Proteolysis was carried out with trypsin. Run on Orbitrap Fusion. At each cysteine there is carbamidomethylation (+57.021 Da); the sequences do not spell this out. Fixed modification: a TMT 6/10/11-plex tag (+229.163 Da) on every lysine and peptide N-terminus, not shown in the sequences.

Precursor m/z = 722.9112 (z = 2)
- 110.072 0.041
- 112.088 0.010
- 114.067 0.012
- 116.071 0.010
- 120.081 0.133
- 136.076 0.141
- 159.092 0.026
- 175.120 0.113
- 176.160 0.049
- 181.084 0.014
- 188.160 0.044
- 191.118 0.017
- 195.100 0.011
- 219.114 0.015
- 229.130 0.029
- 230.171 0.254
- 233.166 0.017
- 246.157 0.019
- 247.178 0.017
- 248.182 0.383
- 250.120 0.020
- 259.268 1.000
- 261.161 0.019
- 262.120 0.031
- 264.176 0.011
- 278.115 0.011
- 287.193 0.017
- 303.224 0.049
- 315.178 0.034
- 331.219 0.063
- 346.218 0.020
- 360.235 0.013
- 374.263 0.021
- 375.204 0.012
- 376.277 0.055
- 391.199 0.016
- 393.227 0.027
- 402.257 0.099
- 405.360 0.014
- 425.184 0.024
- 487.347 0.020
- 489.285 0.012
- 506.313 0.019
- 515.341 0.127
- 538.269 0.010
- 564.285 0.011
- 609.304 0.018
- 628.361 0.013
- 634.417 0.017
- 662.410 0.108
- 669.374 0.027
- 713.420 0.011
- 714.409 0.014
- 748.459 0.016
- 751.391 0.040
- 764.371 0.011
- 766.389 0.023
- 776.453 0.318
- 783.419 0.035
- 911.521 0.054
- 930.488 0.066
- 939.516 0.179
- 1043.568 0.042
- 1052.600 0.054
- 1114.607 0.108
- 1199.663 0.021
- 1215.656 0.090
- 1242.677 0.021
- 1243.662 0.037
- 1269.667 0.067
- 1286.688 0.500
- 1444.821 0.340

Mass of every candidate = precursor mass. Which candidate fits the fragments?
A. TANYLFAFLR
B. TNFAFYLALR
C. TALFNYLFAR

Candidate C.

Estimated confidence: 0.99
Annotation:
ion	m/z
imm R-NH3	112.088
imm F	120.081
imm Y	136.076
y1	175.120
y2-NH3	229.130
cleaved tag	230.171
y2	246.157
a1	303.224
b1	331.219
a2	374.263
internal-LFN	375.204
internal-NYL	391.199
y3	393.227
b2	402.257
internal-FNY	425.184
a3	487.347
y4-NH3	489.285
y4	506.313
b3	515.341
internal-LFNY	538.269
a4	634.417
b4	662.410
y5	669.374
a5	748.459
y6-NH3	766.389
b5	776.453
y6	783.419
a6	911.521
y7	930.488
b6	939.516
y8	1043.568
b7	1052.600
y9	1114.607
b8	1199.663
p	1444.821